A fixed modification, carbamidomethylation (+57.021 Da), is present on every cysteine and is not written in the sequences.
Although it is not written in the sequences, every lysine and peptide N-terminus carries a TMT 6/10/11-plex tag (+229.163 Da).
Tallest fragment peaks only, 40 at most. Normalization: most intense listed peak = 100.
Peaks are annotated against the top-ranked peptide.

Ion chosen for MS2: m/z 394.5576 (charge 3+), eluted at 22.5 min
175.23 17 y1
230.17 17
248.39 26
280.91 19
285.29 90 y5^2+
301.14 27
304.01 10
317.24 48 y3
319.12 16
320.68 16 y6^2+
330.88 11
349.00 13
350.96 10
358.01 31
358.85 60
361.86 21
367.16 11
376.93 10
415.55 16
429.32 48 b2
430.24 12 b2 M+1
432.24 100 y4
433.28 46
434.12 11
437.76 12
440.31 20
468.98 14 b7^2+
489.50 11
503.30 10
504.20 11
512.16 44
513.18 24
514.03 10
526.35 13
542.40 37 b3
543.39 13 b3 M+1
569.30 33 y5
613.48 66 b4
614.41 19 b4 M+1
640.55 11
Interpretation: QALAHDAAR (confidence 0.99)
Elemental formula: C47[13C]4H85N16[15N]O15; Mass error: -0.5 ppm; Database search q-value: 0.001; Neutral mass: 1180.651 Da

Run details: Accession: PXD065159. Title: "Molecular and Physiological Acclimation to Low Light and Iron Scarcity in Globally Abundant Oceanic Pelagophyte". Source organism: Pelagomonas calceolata. The sample: strain: CCMP1756; material: cells; medium: Aquil synthetic seawater; mixed conditions: iron replete, deplete and resupply at high and low light, day and night, plus pooled reference; fraction: 4. enzyme=trypsin. The fragmentation method was CID, and the measurements were made on LTQ Orbitrap Velos. The fragment scans are low resolution (about ±0.5 m/z).